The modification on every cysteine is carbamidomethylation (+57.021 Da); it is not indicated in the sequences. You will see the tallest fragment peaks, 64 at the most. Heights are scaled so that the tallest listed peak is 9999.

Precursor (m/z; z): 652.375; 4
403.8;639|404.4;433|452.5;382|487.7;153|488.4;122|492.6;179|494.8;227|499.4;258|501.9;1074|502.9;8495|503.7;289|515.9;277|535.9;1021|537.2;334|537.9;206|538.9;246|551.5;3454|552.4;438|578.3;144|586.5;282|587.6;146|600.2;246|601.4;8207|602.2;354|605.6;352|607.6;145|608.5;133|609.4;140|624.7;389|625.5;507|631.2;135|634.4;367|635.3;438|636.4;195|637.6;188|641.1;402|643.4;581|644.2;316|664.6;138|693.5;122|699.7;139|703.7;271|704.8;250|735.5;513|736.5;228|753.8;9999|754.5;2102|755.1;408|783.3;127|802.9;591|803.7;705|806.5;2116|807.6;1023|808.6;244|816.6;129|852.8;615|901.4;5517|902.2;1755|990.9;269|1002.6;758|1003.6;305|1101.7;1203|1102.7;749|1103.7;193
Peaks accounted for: y5 = 499.4, y14²⁺ = 753.8, y14³⁺ = 502.9, y15³⁺ = 535.9, y16²⁺ = 852.8, y17²⁺ = 901.4, y17³⁺ = 601.4, b8 = 735.5, b9 = 806.5, b9²⁺ = 403.8, b11 = 1002.6, b11²⁺ = 501.9, b12 = 1101.7, b12²⁺ = 551.5, b8 isotope = 736.5, b9 isotope = 807.6, b11 isotope = 1003.6, b12 isotope = 1102.7
Possible identities:
1. DAIHVGAAAPVVPQALIDQLKPGGRL, 99%
Modifications: none
Formula: C117H196N34O33
Share of listed intensity explained: 74%
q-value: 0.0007
Source protein: Protein-L-isoaspartate(D-aspartate) O-methyltransferase (PCMT1, P22061)
Protein positions: 154-179
Organism: Homo sapiens
Observed mass: 2605.471 Da
Order not fixed by the main ion series: D1-A8, P13-K21, P22-L26

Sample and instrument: Sample species: Homo sapiens. Recorded for this sample: strain: Expi293F; material: purified protein from PI-PLC-released cell supernatant; genotype: transient expression of HA-NTNG2; extract: HA affinity purification, in-gel chymotrypsin digest. Protease: chymotrypsin. What were the spectra measured on? LTQ Orbitrap Velos. The fragment scans are low resolution (about ±0.5 m/z).